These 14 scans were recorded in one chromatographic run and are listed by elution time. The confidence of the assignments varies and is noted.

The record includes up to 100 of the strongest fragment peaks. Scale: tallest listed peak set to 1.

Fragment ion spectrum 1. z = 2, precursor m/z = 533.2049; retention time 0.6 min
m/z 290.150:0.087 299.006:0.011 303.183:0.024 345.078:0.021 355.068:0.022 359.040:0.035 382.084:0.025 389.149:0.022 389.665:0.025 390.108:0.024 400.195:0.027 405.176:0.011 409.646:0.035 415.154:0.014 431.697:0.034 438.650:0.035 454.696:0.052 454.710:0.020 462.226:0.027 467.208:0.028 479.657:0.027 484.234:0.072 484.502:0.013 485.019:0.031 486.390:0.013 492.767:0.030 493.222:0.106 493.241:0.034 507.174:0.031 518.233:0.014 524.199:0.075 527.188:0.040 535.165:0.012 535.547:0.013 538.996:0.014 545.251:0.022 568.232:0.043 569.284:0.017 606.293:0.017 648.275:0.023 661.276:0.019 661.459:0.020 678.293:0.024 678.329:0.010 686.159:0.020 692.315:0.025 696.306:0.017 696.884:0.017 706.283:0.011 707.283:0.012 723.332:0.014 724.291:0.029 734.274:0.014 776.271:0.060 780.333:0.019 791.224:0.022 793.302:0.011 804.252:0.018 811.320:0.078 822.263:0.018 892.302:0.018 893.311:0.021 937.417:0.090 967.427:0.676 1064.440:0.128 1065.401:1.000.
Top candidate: SRSS(ph)YDDR (55%); else SRS(ph)SYDDR (30%)
Protein: Dual specificity protein kinase CLK2 (CLK2, P49760) | Observed mass: 1064.395 Da
Ions assigned for the leading candidate: 290.150: y2; 405.176: y3; 568.232: y4; 822.263: y6; 776.271: b6; 724.291: y6-H3PO4; 804.252: y6-H2O; 400.195: b4-H3PO4; 678.293: b6-H3PO4; 793.302: b7-H3PO4; 303.183: a3; 524.199: p-H2O(2+)

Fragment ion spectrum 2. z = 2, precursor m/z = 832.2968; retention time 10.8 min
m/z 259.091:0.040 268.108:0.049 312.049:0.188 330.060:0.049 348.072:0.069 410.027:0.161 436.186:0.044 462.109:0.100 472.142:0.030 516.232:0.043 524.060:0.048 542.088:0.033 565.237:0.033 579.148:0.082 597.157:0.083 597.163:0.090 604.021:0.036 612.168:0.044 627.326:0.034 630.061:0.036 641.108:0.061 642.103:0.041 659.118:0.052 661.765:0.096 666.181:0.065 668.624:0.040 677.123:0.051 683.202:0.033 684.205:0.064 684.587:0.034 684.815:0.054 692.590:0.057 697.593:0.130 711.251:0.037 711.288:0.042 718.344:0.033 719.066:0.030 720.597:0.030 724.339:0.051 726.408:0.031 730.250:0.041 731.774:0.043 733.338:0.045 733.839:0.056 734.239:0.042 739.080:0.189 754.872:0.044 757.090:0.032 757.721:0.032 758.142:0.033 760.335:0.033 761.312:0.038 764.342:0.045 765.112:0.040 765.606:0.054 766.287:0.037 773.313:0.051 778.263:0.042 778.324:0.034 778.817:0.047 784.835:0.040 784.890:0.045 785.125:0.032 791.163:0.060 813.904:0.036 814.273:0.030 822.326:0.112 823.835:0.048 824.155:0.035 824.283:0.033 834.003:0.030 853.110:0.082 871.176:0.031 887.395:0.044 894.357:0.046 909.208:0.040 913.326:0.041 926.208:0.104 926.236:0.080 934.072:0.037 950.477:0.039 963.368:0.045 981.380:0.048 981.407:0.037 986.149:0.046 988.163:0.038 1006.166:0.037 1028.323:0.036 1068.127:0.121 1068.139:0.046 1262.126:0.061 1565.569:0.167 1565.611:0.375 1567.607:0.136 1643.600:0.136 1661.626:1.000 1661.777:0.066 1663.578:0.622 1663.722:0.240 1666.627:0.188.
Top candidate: NESS(ph)NASEEEAC(cam)EK (55%); else NES(ph)SNASEEEAC(cam)EK (35%)
Protein: Ran-binding protein 3 (RANBP3, Q9H6Z4) | Observed mass: 1662.579 Da
Ions assigned for the leading candidate: 436.186: y3; 894.357: y7; 981.380: y8; 612.168: b5; 683.202: b6; 1028.323: b9; 963.368: y8-H2O; 661.765: y12-H3PO4(2+); 666.181: b6-NH3; 1663.578: p

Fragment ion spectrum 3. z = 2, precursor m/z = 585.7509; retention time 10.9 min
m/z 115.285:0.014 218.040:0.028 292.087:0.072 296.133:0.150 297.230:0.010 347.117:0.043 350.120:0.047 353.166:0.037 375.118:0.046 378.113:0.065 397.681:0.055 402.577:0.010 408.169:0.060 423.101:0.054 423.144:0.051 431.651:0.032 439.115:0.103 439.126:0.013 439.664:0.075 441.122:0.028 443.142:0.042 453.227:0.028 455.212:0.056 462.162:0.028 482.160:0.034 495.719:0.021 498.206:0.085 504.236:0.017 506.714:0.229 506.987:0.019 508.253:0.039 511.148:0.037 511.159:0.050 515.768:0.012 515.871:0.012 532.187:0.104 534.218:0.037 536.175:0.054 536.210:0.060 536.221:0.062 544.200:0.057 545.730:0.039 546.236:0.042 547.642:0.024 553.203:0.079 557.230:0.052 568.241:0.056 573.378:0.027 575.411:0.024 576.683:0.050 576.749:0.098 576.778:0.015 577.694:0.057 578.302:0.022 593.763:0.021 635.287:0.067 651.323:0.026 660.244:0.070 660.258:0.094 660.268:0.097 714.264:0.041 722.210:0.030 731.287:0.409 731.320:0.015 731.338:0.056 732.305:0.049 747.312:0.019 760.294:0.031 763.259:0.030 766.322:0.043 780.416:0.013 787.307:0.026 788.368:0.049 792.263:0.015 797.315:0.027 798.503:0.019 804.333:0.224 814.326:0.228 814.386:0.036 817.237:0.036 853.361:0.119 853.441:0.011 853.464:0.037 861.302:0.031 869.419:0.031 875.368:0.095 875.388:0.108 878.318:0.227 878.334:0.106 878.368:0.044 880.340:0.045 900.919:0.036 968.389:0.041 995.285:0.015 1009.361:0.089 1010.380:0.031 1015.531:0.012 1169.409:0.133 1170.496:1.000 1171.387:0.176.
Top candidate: SAHAGTY(ph)EVR (90%)
Protein: Translocon-associated protein subunit delta (SSR4, P51571) | Observed mass: 1169.487 Da
Ions assigned: 747.312: y5; 804.333: y6; 875.368: y7; 506.714: y8(2+); 296.133: b3; 787.307: y6-NH3; 498.206: y8-NH3(2+); 576.749: p-H2O(2+); 1170.496: p

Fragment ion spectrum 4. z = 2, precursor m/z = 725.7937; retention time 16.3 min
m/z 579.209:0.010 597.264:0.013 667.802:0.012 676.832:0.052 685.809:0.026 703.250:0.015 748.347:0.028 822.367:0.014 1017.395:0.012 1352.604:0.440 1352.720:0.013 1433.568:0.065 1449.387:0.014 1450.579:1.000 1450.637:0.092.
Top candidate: RTY(ph)SDEANQMR (35%); else RTYS(ph)DEANQMR (15%); else RT(ph)YSDEANQMR (10%)
Observed mass: 1449.573 Da
Ions assigned for the leading candidate: 748.347: y6; 703.250: b5; 1450.579: p

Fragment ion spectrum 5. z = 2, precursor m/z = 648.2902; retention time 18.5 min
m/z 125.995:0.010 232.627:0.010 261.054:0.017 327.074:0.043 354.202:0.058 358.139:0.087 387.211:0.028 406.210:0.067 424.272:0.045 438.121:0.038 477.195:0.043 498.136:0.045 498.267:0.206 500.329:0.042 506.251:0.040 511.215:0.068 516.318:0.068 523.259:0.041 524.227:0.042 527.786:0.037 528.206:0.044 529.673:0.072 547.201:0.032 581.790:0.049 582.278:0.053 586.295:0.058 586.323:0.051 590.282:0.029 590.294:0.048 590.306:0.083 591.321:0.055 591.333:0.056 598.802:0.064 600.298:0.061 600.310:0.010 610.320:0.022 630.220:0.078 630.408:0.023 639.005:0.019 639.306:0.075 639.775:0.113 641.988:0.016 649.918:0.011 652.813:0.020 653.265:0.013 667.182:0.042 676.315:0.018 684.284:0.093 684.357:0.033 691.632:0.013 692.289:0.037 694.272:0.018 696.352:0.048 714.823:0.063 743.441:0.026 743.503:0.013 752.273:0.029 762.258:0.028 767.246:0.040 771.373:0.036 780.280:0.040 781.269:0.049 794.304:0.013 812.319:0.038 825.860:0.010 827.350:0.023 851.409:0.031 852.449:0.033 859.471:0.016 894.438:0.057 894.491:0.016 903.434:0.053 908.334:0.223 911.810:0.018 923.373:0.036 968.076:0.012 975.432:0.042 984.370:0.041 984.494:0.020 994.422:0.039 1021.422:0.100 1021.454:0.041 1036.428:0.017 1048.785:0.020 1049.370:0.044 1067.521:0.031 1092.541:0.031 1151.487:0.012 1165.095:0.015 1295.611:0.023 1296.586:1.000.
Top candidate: Y(ph)GHDNLQLQK (99%)
Protein: Zinc finger protein 100 (ZNF100, Q8IYN0) | Observed mass: 1294.566 Da
Ions assigned: 516.318: y4; 743.441: y6; 498.267: y8(2+); 438.121: b3; 667.182: b5; 780.280: b6; 908.334: b7; 1021.422: b8; 511.215: b8(2+); 762.258: b6-H2O; 639.775: p-NH3(2+)

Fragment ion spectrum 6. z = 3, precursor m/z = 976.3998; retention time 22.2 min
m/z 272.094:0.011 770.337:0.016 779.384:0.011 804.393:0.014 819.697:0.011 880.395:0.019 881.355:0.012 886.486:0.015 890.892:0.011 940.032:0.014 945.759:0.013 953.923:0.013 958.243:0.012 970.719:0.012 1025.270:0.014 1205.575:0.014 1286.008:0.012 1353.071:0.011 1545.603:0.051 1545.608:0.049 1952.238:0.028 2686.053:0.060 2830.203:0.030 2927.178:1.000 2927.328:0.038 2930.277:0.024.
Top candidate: LQDSS(ph)DPDTGSEEEGSSRLSPPHS(ph)PR (20%); else LQDS(ph)SDPDTGSEEEGSSRLSPPHS(ph)PR (15%); else LQDSSDPDTGSEEEGSSRLS(ph)PPHS(ph)PR (15%)
Observed mass: 2926.178 Da
Ions assigned for the leading candidate: 770.337: y6; 1286.008: y23(2+); 2686.053: y24; 970.719: p-NH3(3+); 2927.178: p

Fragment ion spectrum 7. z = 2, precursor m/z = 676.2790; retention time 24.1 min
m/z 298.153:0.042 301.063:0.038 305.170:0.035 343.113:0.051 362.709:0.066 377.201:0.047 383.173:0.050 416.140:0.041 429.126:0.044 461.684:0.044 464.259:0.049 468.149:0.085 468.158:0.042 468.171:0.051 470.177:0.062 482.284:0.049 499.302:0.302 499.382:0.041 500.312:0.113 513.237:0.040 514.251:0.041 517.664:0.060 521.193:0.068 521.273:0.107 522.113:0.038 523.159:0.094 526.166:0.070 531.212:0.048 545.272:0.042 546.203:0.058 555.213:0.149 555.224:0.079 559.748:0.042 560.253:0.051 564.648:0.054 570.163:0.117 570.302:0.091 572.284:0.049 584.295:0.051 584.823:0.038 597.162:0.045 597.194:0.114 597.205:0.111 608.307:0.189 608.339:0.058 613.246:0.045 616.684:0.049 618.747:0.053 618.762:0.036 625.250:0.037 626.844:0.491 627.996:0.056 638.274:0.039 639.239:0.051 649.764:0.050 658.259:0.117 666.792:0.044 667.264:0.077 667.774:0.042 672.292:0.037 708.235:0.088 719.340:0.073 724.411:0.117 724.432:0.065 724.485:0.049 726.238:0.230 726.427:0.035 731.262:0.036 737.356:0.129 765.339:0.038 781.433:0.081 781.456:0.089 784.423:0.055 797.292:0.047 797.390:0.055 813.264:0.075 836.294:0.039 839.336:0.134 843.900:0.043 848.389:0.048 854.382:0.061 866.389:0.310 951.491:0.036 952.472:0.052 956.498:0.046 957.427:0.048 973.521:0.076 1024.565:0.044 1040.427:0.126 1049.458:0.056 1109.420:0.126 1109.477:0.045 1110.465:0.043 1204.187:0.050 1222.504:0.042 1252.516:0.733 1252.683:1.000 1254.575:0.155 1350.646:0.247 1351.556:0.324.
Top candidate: EIY(ph)EESSTWK (99%)
Protein: Molybdopterin synthase catalytic subunit (MOCS2, O96007) | Observed mass: 1350.543 Da
Ions assigned: 521.273: y4; 608.307: y5; 866.389: y7; 1109.420: y8; 555.213: y8(2+); 1222.504: y9; 719.340: y6-H2O; 848.389: y7-H2O; 546.203: y8-H2O(2+); 468.149: b3-H2O; 597.194: b4-H2O; 726.238: b5-H2O; 813.264: b6-H2O; 667.264: p-H2O(2+); 1351.556: p

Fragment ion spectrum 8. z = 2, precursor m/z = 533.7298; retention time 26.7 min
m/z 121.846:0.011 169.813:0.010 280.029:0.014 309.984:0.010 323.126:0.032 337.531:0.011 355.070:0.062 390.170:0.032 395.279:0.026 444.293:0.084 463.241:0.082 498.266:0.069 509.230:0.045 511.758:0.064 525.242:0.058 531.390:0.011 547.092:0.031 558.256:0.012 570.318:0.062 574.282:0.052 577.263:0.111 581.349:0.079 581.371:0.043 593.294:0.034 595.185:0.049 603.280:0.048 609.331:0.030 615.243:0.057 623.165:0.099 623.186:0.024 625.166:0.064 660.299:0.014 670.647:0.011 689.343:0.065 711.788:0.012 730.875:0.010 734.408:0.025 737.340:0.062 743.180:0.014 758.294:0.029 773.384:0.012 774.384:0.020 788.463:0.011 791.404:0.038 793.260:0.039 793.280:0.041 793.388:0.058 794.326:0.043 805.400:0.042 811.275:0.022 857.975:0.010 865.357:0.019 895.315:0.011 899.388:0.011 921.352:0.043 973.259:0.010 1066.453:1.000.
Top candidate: (pyro)-QY(ph)MHGIVR (90%)
Protein: Rap guanine nucleotide exchange factor 6 (RAPGEF6, Q8TEU7) | Observed mass: 1065.445 Da
Ions assigned: 444.293: y4; 581.349: y5; 355.070: b2; 623.165: b4; 793.280: b6; 1066.453: p

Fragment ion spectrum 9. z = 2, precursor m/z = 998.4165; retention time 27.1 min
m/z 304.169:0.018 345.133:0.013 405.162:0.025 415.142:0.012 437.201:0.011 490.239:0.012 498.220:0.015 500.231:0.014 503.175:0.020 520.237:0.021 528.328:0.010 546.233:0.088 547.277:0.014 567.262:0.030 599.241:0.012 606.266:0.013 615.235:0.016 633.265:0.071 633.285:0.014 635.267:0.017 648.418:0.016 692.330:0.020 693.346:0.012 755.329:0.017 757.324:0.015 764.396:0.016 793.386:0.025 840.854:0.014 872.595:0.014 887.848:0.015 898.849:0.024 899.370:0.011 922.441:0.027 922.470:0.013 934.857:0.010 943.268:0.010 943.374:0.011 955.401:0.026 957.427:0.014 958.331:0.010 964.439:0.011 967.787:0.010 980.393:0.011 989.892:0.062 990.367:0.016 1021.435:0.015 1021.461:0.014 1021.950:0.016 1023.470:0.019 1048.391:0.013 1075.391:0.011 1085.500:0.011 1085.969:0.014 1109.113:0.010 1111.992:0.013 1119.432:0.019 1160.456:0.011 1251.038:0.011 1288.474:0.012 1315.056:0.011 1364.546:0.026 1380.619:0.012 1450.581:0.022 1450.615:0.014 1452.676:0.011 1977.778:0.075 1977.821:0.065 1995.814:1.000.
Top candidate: LSC(cam)GQSPY(ph)TETTTWER (85%)
Protein: Isoform 2 of Ras GTPase-activating protein nGAP (RASAL2, Q9UJF2-2) | Observed mass: 1994.818 Da
Ions assigned: 490.239: y3; 692.330: y5; 793.386: y6; 1023.470: y8; 1450.581: y11; 546.233: b5; 633.265: b6; 989.892: p-NH3(2+); 1995.814: p

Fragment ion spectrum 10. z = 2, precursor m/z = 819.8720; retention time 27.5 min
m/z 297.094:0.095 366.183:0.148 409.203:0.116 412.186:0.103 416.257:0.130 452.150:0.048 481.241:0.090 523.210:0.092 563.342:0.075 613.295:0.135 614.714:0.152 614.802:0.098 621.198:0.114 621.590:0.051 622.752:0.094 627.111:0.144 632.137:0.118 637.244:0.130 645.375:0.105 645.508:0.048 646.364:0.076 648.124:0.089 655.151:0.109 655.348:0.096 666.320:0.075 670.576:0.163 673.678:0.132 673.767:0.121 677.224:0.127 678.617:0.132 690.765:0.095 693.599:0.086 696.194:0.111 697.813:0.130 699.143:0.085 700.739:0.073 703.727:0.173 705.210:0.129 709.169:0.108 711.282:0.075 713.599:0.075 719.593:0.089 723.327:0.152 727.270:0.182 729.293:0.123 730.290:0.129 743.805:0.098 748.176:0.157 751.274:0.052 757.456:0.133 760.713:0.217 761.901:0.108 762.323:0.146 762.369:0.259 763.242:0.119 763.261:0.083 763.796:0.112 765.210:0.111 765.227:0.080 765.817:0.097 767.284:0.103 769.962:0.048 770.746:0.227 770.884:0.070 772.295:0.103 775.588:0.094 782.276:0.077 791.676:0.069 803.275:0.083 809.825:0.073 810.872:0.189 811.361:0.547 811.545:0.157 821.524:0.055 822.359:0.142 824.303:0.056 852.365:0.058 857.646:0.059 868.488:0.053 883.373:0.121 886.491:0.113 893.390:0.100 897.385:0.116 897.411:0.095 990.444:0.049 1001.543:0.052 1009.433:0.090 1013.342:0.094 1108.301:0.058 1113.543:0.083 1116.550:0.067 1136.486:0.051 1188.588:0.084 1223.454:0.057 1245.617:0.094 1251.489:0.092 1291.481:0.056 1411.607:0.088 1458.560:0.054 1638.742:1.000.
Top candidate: QVS(ph)GGEDEIQQLQK (90%)
Protein: Nipped-B-like protein (NIPBL, Q6KC79) | Observed mass: 1637.729 Da
Ions assigned: 757.456: y6; 886.491: y7; 1001.543: y8; 1411.607: y12; 452.150: b4; 1251.489: b11; 868.488: y7-H2O; 1113.543: y9-NH3; 621.198: b6-NH3; 897.385: b9-H3PO4; 770.884: p-H3PO4(2+); 810.872: p-H2O(2+); 811.361: p-NH3(2+); 1638.742: p

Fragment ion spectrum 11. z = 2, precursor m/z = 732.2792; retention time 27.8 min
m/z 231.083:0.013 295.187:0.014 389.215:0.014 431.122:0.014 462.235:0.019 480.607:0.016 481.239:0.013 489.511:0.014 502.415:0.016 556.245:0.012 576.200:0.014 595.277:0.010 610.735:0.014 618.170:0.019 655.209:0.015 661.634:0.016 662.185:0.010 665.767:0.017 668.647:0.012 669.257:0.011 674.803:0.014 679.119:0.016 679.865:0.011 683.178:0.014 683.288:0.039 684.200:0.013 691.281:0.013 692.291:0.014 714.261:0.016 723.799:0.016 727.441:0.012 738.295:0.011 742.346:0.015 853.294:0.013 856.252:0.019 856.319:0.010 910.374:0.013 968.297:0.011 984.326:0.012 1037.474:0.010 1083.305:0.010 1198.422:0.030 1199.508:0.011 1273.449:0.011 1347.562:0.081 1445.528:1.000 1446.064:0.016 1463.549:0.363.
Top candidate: QHSS(ph)DSFDDAFK (35%); else QHS(ph)SDSFDDAFK (30%); else QHSSDS(ph)FDDAFK (25%)
Protein: Cap-specific mRNA (nucleoside-2'-O-)-methyltransferase 1 (CMTR1, Q8N1G2) | Observed mass: 1462.544 Da
Ions assigned for the leading candidate: 595.277: y5; 742.346: y6; 1198.422: y10; 984.326: b8; 462.235: y4-H2O; 683.288: p-H3PO4(2+); 1463.549: p

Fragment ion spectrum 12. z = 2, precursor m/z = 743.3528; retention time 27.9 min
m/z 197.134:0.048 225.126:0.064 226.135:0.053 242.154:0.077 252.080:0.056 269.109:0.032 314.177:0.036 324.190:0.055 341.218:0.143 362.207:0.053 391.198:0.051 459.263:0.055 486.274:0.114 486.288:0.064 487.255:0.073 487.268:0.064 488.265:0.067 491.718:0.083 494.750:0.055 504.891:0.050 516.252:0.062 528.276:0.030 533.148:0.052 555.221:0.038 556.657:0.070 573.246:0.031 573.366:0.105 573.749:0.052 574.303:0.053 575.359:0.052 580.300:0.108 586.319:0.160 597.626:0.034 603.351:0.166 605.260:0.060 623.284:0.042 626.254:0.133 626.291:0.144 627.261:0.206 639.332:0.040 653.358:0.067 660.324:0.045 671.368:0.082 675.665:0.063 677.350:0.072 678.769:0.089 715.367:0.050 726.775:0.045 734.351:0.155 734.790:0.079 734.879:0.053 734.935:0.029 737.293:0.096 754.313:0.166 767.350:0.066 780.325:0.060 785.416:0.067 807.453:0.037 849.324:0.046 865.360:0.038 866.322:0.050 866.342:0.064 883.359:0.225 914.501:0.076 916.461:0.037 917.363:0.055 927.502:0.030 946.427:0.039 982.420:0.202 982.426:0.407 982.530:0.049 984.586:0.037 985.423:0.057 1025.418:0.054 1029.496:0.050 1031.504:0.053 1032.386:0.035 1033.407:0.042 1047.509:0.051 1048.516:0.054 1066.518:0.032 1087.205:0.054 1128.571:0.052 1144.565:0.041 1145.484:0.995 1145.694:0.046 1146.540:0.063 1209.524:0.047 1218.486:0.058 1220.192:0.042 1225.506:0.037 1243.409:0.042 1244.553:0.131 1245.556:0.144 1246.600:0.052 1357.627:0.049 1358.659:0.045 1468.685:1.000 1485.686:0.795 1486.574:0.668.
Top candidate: QLVYVEQAGSS(ph)PK (75%); else QLVYVEQAGS(ph)SPK (25%)
Protein: Rho GTPase-activating protein 39 (ARHGAP39, Q9C0H5) | Observed mass: 1484.691 Da
Ions assigned for the leading candidate: 555.221: y5; 626.254: y6; 754.313: y7; 883.359: y8; 982.426: y9; 491.718: y9(2+); 1145.484: y10; 573.246: y10(2+); 1244.553: y11; 1357.627: y12; 242.154: b2; 341.218: b3; 603.351: b5; 528.276: y6-H3PO4; 737.293: y7-NH3; 866.322: y8-NH3; 1047.509: y10-H3PO4; 225.126: b2-NH3; 324.190: b3-NH3; 486.274: b4-H2O; 487.255: b4-NH3; 586.319: b5-NH3; 715.367: b6-NH3; 1144.565: b11-H3PO4; 1225.506: b11-NH3; 575.359: a5; 734.351: p-H2O(2+); 362.207: VYV internal; 1048.516: y10-H3PO4 isotope; 1245.556: y11 isotope

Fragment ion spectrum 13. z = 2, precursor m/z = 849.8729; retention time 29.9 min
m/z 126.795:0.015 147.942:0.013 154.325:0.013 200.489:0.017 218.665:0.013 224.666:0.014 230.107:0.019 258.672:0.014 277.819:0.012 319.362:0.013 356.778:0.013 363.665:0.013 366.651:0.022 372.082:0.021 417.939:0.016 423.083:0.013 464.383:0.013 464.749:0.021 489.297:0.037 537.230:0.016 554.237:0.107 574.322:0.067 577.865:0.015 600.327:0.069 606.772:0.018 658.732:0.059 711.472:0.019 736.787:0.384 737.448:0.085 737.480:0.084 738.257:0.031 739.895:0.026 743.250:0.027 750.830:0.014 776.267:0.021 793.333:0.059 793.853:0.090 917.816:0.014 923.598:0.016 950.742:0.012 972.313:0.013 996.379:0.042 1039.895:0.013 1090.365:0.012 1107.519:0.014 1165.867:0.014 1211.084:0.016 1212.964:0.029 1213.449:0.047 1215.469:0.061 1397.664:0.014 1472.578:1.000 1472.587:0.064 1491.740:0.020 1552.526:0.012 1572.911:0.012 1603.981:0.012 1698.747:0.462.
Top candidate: IIPYSSQY(ph)EEAYR (20%); else IIPYSSQYEEAY(ph)R (15%); else IIPY(ph)SSQYEEAYR (5%)
Observed mass: 1697.731 Da
Ions assigned for the leading candidate: 1472.578: y11; 736.787: y11(2+); 793.333: y12(2+); 574.322: b5; 1698.747: p

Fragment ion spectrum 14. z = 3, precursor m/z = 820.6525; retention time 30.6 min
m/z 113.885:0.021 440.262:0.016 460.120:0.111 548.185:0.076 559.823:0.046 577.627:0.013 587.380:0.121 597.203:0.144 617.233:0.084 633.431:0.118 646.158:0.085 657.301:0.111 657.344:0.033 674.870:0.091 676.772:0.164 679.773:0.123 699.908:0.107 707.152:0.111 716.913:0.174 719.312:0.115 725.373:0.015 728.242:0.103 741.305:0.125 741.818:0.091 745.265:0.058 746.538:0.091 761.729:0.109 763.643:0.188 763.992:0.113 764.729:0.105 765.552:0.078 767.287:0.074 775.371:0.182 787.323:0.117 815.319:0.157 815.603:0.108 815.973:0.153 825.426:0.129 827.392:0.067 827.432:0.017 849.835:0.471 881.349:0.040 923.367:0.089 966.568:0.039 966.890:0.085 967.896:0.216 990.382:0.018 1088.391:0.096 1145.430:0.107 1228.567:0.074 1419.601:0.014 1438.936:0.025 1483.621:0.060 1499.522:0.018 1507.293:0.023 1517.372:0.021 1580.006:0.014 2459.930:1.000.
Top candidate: GNLY(ph)SFGC(cam)PEY(ph)GQLGHNSDGK (90%)
Protein: Protein RCC2 (RCC2, Q9P258) | Observed mass: 2458.936 Da
Ions assigned: 657.301: y6; 827.392: y8; 741.305: y13(2+); 849.835: y15(2+); 923.367: y16(2+); 966.890: y17(2+); 1088.391: y18(2+); 597.203: b5-H2O; 745.265: b6-NH3; 2459.930: p

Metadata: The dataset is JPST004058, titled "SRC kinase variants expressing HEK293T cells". Derived from Homo sapiens. Conditions of this sample: strain: HEK293T; material: cell lysate; extract: TiO2 phosphopeptide enrichment. The sample was digested using trypsin.